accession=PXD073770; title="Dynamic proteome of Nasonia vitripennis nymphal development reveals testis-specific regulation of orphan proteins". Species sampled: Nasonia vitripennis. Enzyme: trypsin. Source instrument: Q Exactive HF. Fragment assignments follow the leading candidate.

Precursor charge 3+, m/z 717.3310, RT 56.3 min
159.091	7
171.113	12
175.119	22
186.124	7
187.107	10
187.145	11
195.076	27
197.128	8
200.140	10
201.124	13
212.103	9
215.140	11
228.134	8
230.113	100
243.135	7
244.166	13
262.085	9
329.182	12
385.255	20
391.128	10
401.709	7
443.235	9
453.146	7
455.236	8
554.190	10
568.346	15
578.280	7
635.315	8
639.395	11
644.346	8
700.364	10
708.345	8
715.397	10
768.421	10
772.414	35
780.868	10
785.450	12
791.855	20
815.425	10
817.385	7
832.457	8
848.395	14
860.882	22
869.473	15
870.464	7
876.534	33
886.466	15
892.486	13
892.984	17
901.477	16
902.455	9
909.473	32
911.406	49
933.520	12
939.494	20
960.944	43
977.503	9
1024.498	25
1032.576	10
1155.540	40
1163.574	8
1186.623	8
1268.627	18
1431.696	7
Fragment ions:
175.119	y1
385.255	y3
715.397	y6
772.414	y7
909.473	y8
455.236	y8 2+
1024.498	y9
1155.540	y10
578.280	y10 2+
1268.627	y11
1431.696	y12
780.868	y13 2+
860.882	y14 2+
911.406	y15 2+
960.944	y16 2+
230.113	b2
329.182	b3
212.103	b2-H2O
197.128	VP internal
200.140	QV-CO internal
201.124	VT internal
228.134	QV internal
262.085	TC[+57.0215] internal
391.128	TC[+57.0215]E internal
453.146	C[+57.0215]EY internal
554.190	TC[+57.0215]EY internal
ID: TQVTC[+57.0215]EYIMDHGAC[+57.0215]VPIR
Probability correct: 99%
Competing matches: nothing close
Chemical formula: C90H144N26O29S3; Share of listed intensity explained: 54%; Cleavages seen: 13 of 17; Observed mass: 2148.971 Da; Residues the ladder does not order: T1-Q2, A13-V15, P16-I17